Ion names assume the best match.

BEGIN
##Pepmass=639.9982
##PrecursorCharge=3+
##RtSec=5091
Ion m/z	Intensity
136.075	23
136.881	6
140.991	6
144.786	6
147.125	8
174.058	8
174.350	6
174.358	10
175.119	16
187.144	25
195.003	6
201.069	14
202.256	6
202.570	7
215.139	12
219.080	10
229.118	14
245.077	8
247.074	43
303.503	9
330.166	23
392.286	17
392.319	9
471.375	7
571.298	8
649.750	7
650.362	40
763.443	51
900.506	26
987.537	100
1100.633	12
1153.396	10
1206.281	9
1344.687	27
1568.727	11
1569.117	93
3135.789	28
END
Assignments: y1 = 175.119, y5 = 650.362, y6 = 763.443, y7 = 900.506, y8 = 987.537, y9 = 1100.633, y11 = 1344.687, b2 = 247.074, a2 = 219.080, internal-LT-28 = 187.144, internal-LT = 215.139, internal-DL = 229.118, internal-DE = 245.077, internal-DLT = 330.166
Match: MDLTIDEISHLLQSFR
ID confidence: almost certain
Other possibilities: none
Modifications: none | Formula: C84H136N22O27S | Error: +3.2 ppm | Intensity explained: 57% | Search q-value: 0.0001

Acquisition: Taxonomy: Schistosoma mansoni. Recorded for this sample: material: esophageal fragment; time: adult, 45 days after mouse infection. The sample was digested using trypsin.